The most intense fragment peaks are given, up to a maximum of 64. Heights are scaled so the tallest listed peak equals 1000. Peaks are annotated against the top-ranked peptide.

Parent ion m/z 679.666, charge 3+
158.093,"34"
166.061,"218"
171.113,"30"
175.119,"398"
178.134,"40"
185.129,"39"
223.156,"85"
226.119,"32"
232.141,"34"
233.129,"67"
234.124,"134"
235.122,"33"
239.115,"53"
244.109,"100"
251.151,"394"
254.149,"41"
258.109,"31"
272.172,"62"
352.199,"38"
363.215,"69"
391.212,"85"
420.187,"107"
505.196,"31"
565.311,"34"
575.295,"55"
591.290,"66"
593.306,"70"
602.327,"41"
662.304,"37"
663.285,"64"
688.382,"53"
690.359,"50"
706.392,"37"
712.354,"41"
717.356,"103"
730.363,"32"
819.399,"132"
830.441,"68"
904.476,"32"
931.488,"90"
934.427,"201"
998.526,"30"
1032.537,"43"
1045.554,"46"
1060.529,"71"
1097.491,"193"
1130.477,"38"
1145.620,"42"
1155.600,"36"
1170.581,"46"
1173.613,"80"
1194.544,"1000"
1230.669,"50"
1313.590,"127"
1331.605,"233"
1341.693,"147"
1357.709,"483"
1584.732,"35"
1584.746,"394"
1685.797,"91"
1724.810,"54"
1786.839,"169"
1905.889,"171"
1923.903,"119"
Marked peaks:
1194.544 → y(9)
175.119 → y(1)
251.151 → b(2)
1584.746 → y(13)
1331.605 → y(10)
934.427 → y(7)
1097.491 → y(8)
1905.889 → y(16)-H2O
1786.839 → y(15)
819.399 → y(6)
1313.590 → y(10)-H2O
1923.903 → y(16)
1685.797 → y(14)
391.212 → int(PGVH)
223.156 → a(2)
591.290 → y(4)
688.382 → b(7)-H2O
239.115 → int(HT)
690.359 → y(5)
254.149 → int(PGV)
352.199 → b(3)
706.392 → b(7)
158.093 → y(1)-NH3
235.122 → int(HP)
505.196 → int(PYDE)
ID: IHTTPGVHPYDEVTWER
Assignment confidence: very strong, 99%
Chemical formula: C92H133N25O28; Matched intensity: 60%; Backbone bonds with an ion: 12 of 16; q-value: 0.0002; Source protein: Vitamin B12-dependent ribonucleotide reductase (nrdJ, A0ABY3YX39); Protein's organism: Streptomyces rimosus

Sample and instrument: Source organism: Streptomyces rimosus subsp. rimosus. The digest was prepared with trypsin. MS instrument: Q Exactive HF. Multiply charged fragments may be listed at their singly charged m/z, since the data were charge-deconvoluted.